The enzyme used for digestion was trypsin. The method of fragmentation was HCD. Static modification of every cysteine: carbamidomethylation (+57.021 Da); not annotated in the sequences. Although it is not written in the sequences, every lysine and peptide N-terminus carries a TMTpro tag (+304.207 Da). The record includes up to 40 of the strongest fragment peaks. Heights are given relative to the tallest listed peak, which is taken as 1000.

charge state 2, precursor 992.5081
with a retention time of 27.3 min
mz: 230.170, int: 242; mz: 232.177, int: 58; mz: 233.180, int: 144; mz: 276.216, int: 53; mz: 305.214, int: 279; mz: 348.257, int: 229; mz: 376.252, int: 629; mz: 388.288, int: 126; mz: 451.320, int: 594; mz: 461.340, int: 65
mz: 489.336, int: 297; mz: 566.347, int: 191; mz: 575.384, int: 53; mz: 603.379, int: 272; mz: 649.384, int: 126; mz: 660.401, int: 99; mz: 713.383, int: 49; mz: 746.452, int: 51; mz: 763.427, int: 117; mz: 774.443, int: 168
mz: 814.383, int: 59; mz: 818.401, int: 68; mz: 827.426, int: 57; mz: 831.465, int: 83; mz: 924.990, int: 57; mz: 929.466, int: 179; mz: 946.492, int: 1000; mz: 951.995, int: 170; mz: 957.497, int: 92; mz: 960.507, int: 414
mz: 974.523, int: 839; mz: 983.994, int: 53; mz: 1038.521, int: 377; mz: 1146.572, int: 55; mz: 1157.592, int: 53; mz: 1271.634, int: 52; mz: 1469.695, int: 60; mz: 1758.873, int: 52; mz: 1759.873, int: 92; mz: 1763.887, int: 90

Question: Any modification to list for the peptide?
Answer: Yes. Present: oxidation on M11.

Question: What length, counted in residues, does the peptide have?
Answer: The peptide is 13 residues long.

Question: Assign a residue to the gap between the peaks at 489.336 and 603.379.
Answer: With a residue mass of 114.043, asparagine (N) matches the gap of 114.043.

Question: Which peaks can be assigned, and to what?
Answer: {"451.32": "y1 +K", "566.35": "y2 +D", "713.38": "y3 +M(+15.99)", "827.43": "y4 +N", "1038.52": "y6 +PN", "376.25": "b1 +A", "489.34": "b2 +L", "603.38": "b3 +N", "660.40": "b4 +G", "774.44": "b5 +N", "831.47": "b6 +G", "946.49": "b7 +D", "1157.59": "b9 +PN", "1271.63": "b10 +N", "649.38": "y3-CH4SO", "763.43": "y4-CH4SO", "974.52": "y6-CH4SO", "1146.57": "y8-CH4SO", "929.47": "b7-NH3", "1469.70": "b12-CH4SO", "348.26": "a1", "461.34": "a2", "575.38": "a3", "746.45": "a5", "960.51": "parent-CH4SO^2+", "983.99": "parent-NH3^2+", "305.21": "whole tag"}

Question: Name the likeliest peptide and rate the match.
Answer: ALNGNGDPNNM(+15.99)DK, 99%

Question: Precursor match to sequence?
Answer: The calculated value is m/z 992.5061, and the resulting error is +2.0 ppm.